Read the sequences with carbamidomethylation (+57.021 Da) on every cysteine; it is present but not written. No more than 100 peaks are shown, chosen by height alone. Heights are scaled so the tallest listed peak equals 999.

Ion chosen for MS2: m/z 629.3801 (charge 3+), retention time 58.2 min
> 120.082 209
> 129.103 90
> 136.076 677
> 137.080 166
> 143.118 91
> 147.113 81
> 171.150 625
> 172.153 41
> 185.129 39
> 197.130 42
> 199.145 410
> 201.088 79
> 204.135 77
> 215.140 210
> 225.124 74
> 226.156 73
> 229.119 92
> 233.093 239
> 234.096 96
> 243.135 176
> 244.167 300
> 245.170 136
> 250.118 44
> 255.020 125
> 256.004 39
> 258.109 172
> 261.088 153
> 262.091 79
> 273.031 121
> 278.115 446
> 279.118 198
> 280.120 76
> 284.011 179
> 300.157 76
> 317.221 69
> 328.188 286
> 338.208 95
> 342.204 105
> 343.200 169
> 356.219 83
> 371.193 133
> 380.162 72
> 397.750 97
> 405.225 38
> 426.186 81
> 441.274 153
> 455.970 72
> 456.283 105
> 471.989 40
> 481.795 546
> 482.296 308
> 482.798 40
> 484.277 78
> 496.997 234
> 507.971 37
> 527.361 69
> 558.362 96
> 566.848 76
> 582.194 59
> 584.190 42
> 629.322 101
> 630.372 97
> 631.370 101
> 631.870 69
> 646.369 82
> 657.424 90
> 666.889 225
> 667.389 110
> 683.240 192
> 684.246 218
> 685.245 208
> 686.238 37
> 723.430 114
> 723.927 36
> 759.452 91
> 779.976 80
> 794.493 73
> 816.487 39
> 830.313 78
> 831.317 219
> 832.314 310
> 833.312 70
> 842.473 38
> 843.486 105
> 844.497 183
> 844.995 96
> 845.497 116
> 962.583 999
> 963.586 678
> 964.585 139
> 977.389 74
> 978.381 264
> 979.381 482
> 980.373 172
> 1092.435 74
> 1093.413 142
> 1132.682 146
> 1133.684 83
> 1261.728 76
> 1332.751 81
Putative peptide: VVELLAEGIPAHVIQLGK, probability 99%
Modifications: none
Elemental formula: C87H148N22O24
Precursor error: +7.8 ppm
Explained intensity: 47%
Bond coverage: 13 of 17
Source protein: Spermine oxidase (SMOX, Q9NWM0)
Position in protein: 242-259
Measured neutral mass: 1885.118 Da
Residues whose order the peaks leave open: G8-I9, P10-A11, I14-Q15
Assigned peaks:
- 147.11: y_1+
- 204.14: y_2+
- 317.22: y_3+
- 558.36: y_5+
- 657.42: y_6+
- 794.49: y_7+
- 397.75: y_7++
- 962.58: y_9+
- 481.80: y_9++
- 1132.68: y_11+
- 566.85: y_11++
- 1261.73: y_12+
- 631.37: y_12++
- 1332.75: y_13+
- 666.89: y_13++
- 723.43: y_14++
- 779.98: y_15++
- 844.50: y_16++
- 199.15: b_2+
- 328.19: b_3+
- 441.27: b_4+
- 129.10: y_1-H2O+
- 171.15: a_2+
- 258.11: AEG internal
- 300.16: EGI internal
- 338.21: ELL-H2O internal
- 342.20: VEL internal
- 356.22: ELL internal
- 371.19: LAEG internal
- 405.23: PAHV internal
- 646.37: PAHVIQ internal
- 172.15: a_2+ isotope
- 482.30: y_9++ isotope
- 482.80: y_9++ 2nd isotope
- 631.87: y_12++ isotope
- 667.39: y_13++ isotope
- 723.93: y_14++ isotope
- 845.00: y_16++ isotope
- 845.50: y_16++ 2nd isotope
- 963.59: y_9+ isotope
- 964.59: y_9+ 2nd isotope
- 1133.68: y_11+ isotope

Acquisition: Sample origin: Homo sapiens. Enzyme used for proteolysis: trypsin. The method of fragmentation was HCD.